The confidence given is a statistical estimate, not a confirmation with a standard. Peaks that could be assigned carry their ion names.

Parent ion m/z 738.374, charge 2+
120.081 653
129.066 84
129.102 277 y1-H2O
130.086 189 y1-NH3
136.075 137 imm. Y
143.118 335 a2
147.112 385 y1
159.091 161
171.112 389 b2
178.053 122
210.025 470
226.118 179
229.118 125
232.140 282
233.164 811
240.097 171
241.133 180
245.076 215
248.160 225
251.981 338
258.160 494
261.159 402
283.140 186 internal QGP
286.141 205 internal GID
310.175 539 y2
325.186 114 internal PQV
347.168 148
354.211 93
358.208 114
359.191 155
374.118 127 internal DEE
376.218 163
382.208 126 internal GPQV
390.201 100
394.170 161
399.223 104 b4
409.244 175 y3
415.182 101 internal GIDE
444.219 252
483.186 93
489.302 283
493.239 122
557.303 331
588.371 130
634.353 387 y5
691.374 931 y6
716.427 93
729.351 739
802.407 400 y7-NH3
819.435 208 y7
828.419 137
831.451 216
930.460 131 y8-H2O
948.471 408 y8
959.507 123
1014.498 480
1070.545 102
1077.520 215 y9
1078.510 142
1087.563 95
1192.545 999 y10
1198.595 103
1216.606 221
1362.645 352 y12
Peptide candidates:
1. IGIDEEQGPQVYK - secure
Modified residues: none | Monoisotopic mass: 1474.7304 Da | Cleavages seen: 11 of 12 | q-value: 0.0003 | Organism: Homo sapiens | Observed mass: 1474.733 Da

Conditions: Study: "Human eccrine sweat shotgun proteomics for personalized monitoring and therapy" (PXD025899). The sample was taken from Homo sapiens. Sample conditions: material: eccrine sweat; clinical group: healthy. Digestion enzyme: trypsin. The data come from Q Exactive Plus. Processing: isotope clusters collapsed and converted to charge 1; other peaks left as measured.